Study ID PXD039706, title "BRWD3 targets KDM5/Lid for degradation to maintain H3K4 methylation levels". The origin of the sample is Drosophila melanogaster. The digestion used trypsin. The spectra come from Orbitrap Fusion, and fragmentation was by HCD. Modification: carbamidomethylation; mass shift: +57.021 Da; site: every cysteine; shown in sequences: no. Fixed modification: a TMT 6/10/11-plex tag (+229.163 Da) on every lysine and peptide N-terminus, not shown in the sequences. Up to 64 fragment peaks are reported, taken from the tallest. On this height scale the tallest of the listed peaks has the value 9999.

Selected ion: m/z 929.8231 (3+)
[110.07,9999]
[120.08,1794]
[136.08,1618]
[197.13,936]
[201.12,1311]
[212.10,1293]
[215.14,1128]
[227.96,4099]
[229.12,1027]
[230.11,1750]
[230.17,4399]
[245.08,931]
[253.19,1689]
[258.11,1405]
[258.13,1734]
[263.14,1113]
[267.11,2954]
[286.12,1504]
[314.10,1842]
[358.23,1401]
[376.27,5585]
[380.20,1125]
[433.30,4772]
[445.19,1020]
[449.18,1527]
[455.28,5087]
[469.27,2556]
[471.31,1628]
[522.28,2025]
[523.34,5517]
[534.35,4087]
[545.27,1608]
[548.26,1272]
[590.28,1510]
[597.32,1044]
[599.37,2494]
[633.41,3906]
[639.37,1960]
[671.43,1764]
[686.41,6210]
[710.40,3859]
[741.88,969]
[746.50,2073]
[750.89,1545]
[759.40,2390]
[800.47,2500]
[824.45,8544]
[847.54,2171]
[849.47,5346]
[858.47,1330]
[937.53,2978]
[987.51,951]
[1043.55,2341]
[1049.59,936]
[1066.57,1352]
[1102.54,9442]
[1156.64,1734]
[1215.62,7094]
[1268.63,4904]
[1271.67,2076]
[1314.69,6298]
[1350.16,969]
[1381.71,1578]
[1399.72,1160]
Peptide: GPAPSANIESDIIDESLYYFK
Assignment confidence: secure
Alternative assignments: none in contention
Chemical formula: C122[13C]8H197N25[15N]2O40; Precursor error: +2.0 ppm; Intensity explained: 36%; Cleavages seen: 13 of 20; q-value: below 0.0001
Peak identities: 824.45 (b7) | 686.41 (y3) | 376.27 (y1) | 523.34 (y2) | 849.47 (y4) | 455.28 (b3) | 1268.63 (b11) | 230.17 (cleaved tag) | 710.40 (b6) | 937.53 (b8) | 639.37 (b5) | 120.08 (Imm-F) | 136.08 (Imm-Y) | 1381.71 (b12) | 1066.57 (b9) | 445.19 (int IESD) | 1049.59 (y6)